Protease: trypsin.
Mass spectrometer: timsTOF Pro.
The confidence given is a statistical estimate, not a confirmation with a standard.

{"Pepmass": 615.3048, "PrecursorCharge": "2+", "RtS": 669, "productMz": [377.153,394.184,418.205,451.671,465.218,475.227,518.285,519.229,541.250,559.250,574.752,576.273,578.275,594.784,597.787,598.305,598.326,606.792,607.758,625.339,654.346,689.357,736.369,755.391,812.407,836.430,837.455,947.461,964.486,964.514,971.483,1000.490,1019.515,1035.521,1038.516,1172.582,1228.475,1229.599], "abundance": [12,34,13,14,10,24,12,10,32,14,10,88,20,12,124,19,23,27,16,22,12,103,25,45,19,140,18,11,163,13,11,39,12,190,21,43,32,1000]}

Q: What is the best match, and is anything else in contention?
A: GHAQFITGQDR (99%)

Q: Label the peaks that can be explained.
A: 377.153 -> b4-NH3, 394.184 -> b4, 418.205 -> y3, 475.227 -> y4, 541.250 -> b5, 559.250 -> y5-NH3, 576.273 -> y5, 578.275 -> y10-NH3++, 606.792 -> parent-NH3++, 654.346 -> b6, 689.357 -> y6, 755.391 -> b7, 812.407 -> b8, 836.430 -> y7, 947.461 -> y8-NH3, 964.486 -> y8, 1035.521 -> y9, 1172.582 -> y10, 1229.599 -> parent

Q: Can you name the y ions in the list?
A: y3, y4, y5, y6, y7, y8, y9 and y10.

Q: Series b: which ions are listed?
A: b4, b5, b6, b7 and b8.